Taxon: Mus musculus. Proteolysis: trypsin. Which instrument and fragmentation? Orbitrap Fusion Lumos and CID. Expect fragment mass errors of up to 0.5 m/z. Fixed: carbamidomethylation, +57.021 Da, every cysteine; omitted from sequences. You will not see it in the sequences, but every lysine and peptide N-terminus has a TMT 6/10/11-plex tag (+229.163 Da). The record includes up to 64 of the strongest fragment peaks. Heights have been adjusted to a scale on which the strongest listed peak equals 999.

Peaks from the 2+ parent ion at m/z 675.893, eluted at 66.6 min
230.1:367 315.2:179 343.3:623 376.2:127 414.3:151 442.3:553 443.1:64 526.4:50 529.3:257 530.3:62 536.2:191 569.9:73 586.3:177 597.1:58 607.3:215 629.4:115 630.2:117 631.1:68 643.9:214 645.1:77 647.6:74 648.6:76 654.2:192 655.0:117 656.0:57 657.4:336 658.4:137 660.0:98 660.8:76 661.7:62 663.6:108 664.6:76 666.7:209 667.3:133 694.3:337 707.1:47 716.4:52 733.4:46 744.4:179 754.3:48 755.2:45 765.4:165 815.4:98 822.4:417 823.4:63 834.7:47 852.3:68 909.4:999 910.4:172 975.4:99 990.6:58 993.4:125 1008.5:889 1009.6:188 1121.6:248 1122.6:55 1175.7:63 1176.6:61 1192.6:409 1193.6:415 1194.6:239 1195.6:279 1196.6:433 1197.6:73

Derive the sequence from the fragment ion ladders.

Precursor (2+) at m/z 675.893: neutral mass 1349.771 Da.

y series, C-terminal end first, starting from the mass of water plus a proton (19.018):
y1 376.2: +357.2 = K(+229.16)
y2 536.2: +160.0 = C(+57.02)
y3 607.3: +71.1 = A
y4 694.3: +87.0 = S
y5 765.4: +71.1 = A
y6 822.4: +57.0 = G
y7 909.4: +87.0 = S
y8 1008.5: +99.1 = V
Final y -> MH+: 342.3 = L/I with the terminal +229.16

Beginning at a proton (1.007), read the b ions from the N-terminus:
b1 343.3: +342.3 = L/I with the terminal +229.16
b2 442.3: +99.0 = V
b3 529.3: +87.0 = S
b4 586.3: +57.0 = G
b5 657.4: +71.1 = A
b6 744.4: +87.0 = S
b7 815.4: +71.0 = A
b8 975.4: +160.0 = C(+57.02)
From the final b ion to the full peptide (MH+, water subtracted): 357.4 = K(+229.16)

Result: LVSGASACK, 1349.774 Da (calculated). These steps cannot tell L from I.

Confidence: 0.99
Annotation: 909.4 -> y7; 1008.5 -> y8; 343.3 -> b1; 442.3 -> b2; 822.4 -> y6; 694.3 -> y4; 657.4 -> b5; 529.3 -> b3; 607.3 -> y3; 666.7 -> precursor-H2O(2+); 536.2 -> y2; 1009.6 -> y8+i; 744.4 -> b6; 315.2 -> a1; 586.3 -> b4; 910.4 -> y7+i; 765.4 -> y5; 414.3 -> a2; 658.4 -> b5+i; 376.2 -> y1; 629.4 -> a5; 975.4 -> b8; 815.4 -> b7; 443.1 -> b2+i; 823.4 -> y6+i; 530.3 -> b3+i; 990.6 -> y8-H2O; 716.4 -> a6